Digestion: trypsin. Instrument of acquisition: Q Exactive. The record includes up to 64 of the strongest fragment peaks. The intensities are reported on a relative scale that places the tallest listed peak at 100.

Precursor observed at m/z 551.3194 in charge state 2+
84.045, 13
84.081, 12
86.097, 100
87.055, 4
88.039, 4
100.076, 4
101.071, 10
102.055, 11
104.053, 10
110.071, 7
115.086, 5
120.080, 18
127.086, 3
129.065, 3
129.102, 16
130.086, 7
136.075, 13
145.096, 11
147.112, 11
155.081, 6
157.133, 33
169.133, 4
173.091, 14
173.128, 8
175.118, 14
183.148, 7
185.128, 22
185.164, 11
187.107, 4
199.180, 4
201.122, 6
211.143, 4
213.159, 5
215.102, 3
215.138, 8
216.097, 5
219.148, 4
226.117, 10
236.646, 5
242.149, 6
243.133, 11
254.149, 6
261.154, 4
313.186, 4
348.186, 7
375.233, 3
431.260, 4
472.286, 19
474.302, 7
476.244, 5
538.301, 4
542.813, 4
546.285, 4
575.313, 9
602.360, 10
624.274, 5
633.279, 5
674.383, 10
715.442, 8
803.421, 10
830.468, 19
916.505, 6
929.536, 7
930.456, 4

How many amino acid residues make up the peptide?
The peptide is 10 residues long.

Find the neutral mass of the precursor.
Applying (m/z − 1.00728) × 2 yields 1100.624 Da.

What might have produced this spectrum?
  ATVDLQTVVR (0.95)

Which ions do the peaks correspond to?
imm Q-NH3 = 84.045, imm L/I = 86.097, imm D = 88.039, imm Q = 101.071, a2 = 145.096, b2-H2O = 155.081, b2 = 173.091, y1 = 175.118, b3-H2O = 254.149, y4 = 474.302, y5 = 602.360, y6 = 715.442, y7 = 830.468, y8 = 929.536

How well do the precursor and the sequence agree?
The error is +4.8 ppm, given a calculated m/z of 551.3168.

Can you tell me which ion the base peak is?
The peak at m/z 86.097 is assigned to imm L/I, which represents the immonium ion of leucine or isoleucine.

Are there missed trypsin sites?
No site was missed.